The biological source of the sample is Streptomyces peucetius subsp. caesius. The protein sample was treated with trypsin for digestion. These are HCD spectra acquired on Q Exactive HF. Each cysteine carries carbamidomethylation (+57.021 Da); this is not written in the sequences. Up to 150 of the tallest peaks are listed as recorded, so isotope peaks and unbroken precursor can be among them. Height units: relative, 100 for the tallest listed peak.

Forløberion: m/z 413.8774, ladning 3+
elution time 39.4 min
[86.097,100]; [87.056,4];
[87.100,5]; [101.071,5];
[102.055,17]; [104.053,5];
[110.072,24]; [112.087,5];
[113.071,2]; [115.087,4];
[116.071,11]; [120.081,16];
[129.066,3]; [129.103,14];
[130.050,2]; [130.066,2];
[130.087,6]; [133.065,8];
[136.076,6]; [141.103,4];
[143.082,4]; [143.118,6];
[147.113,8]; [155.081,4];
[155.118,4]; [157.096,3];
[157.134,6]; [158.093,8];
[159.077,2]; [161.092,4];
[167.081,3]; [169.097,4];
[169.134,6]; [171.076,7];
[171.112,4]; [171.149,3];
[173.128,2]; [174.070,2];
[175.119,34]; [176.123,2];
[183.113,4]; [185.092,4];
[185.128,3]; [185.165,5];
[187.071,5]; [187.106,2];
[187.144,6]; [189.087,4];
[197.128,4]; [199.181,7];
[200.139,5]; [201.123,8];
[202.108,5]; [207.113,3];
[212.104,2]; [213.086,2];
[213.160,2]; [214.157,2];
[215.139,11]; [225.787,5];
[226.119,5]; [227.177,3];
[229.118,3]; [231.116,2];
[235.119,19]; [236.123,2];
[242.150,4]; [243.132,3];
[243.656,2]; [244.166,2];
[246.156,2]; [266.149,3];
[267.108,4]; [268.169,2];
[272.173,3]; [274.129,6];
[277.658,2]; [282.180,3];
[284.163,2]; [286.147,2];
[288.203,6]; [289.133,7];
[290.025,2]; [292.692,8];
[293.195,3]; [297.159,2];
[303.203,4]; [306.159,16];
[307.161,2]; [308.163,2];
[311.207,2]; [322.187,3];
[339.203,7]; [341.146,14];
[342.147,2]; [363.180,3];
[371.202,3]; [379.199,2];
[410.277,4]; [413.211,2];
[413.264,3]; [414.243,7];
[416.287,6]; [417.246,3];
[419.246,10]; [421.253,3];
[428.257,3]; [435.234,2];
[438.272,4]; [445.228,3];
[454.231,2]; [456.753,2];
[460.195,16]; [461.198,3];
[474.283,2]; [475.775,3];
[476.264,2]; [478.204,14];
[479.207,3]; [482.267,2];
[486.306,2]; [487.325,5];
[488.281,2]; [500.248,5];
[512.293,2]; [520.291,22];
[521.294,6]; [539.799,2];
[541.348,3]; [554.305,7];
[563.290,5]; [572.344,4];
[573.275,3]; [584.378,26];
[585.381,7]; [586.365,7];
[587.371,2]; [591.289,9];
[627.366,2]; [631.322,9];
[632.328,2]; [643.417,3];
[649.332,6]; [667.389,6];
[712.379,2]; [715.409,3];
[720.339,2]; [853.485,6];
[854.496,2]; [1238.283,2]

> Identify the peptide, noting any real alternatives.
1. HPGADLETLMR (high)

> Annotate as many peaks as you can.
m/z 86.097: L/I immonium
m/z 175.119: y(1)
m/z 110.072: H immonium
m/z 520.291: y(4)
m/z 235.119: b(2)
m/z 102.055: E immonium
m/z 306.159: y(2)
m/z 460.195: b(5)-18
m/z 341.146: internal PGAD
m/z 478.204: b(5)
m/z 215.139: internal TL
m/z 419.246: y(3)
m/z 631.322: y(5)-18
m/z 591.289: b(6)
m/z 201.123: internal DL-28
m/z 158.093: y(1)-17
m/z 289.133: y(2)-17
m/z 187.144: internal TL-28
m/z 521.294: y(4) 13C
m/z 274.129: b(3)-18
m/z 649.332: y(5)
m/z 87.100: L/I immonium 13C
m/z 226.119: internal PGA
m/z 187.071: internal AD
m/z 563.290: a(6)
m/z 101.071: internal GA-28
m/z 112.087: R-17 immonium
m/z 104.053: M immonium
m/z 197.128: internal TL-18
m/z 155.081: internal PG
m/z 573.275: b(6)-18
m/z 129.066: internal GA
m/z 479.207: b(5) 13C
m/z 229.118: internal DL
m/z 243.132: internal LE
m/z 363.180: b(4)
m/z 461.198: b(5)-18 13C
m/z 632.328: y(5)-18 13C
m/z 342.147: internal PGAD 13C
m/z 159.077: internal AD-28
m/z 454.231: internal PGADL
m/z 176.123: y(1) 13C
m/z 236.123: b(2) 13C
m/z 307.161: y(2) 13C

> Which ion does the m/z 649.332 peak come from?
For m/z 649.332, the assignment is y(5): the last 5 residues (ETLMR), charge 1+.

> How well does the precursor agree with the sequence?
The expected m/z is 413.8765, making the error +2.1 ppm.